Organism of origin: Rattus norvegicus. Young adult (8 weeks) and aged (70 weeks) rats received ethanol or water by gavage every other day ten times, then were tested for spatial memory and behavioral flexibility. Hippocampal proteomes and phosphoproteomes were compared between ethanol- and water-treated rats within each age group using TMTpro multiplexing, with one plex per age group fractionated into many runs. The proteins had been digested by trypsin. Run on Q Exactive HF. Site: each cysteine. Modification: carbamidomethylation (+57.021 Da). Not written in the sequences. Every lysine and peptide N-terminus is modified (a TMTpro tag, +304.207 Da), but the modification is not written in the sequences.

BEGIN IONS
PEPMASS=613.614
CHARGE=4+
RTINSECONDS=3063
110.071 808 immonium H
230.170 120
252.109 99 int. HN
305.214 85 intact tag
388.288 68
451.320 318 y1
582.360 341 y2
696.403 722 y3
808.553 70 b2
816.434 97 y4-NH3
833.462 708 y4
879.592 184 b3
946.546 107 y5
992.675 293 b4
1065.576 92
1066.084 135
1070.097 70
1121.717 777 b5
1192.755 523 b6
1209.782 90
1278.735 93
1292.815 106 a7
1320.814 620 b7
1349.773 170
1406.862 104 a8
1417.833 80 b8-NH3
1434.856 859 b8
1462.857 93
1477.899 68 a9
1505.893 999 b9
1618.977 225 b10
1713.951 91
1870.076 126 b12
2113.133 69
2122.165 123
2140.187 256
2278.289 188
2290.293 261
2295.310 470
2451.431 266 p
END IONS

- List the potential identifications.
  * KAALEAQNALHNMK (99%)

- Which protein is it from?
  CUGBP Elav-like family member 1 (Celf1, Q4QQT3), residues 70 to 83.

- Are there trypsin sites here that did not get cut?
  No cut occurred after K1, so the count is 1.